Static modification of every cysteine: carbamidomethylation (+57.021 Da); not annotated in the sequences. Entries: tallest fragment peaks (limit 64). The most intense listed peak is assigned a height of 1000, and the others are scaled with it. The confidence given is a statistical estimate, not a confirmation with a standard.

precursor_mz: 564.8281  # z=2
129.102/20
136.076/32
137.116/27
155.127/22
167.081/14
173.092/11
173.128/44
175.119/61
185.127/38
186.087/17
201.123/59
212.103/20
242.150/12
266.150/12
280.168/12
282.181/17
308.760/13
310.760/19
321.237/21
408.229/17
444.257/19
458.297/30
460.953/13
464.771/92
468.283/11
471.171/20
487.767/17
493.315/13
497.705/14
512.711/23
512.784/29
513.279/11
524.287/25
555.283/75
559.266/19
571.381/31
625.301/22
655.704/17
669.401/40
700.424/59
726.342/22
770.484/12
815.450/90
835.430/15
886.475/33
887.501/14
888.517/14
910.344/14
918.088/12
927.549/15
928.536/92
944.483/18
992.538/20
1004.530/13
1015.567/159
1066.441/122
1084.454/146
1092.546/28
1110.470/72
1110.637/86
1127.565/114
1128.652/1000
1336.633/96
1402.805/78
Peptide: LSLDELHR(+10)K(+8)
Chance of being right: 0.99
Mods: a heavy SILAC label on R8 and a heavy SILAC label on K9; Chemical formula: C36[13C]12H83N9[15N]6O15; Calculated mass: 1127.6418 Da; Mass error: -0.1 ppm; Share of listed intensity explained: 52%; Backbone bonds with an ion: 8 of 8; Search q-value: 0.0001
Interpreted peaks:
137.12: y1-18
155.13: y1
173.13: a2
201.12: b2
321.24: y2
408.23: y6^2
458.30: y3
464.77: y7^2
487.77: b8^2
571.38: y4
700.42: y5
815.45: y6
928.54: y7
1015.57: y8
1128.65: prec

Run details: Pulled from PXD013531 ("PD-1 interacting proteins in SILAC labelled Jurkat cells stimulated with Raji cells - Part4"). organism=Homo sapiens. Sample details: strain: Jurkat T cells with heavy-labelled Raji B cells; material: PD-1-OST affinity-purified complexes from cell lysate; extract: Strep-Tactin affinity purification. Peptides were produced with trypsin as the protease. Analysis was carried out on Orbitrap Fusion Lumos. Processing: isotope clusters collapsed and converted to charge 1; other peaks left as measured.